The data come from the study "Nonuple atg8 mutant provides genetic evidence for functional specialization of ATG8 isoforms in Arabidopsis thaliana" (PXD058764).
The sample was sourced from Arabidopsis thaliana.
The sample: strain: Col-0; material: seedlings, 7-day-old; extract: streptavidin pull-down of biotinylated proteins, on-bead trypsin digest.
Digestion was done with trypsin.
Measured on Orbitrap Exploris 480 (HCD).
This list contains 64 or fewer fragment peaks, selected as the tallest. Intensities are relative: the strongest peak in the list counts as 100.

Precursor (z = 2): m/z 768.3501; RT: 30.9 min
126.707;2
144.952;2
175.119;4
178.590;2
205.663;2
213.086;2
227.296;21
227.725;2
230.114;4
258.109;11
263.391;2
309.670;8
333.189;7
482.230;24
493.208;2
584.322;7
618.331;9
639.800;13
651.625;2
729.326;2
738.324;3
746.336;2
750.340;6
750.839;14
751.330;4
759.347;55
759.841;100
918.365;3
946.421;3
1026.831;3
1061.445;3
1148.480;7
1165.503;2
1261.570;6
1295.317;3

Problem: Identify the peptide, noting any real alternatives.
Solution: QEISDETDRETGR (prob. 0.99)

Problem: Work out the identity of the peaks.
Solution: 175.119 (y1), 230.114 (a2), 258.109 (b2), 333.189 (y3), 482.230 (y8++), 618.331 (y5), 639.800 (y11++), 759.347 (p-H2O++), 759.841 (p-NH3++), 918.365 (b8), 946.421 (y8-NH3), 1061.445 (y9-NH3), 1148.480 (y10-NH3), 1165.503 (y10), 1261.570 (y11-NH3)

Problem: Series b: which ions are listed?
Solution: b2 and b8.

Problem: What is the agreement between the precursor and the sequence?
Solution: The theoretical m/z is 768.3502, which gives an error of -0.2 ppm.

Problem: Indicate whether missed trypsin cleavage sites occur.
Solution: Cleavage was missed after R9, for a total of 1.

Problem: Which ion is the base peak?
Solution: The annotation at m/z 759.841 is p-NH3++, which stands for the whole peptide after loss of ammonia.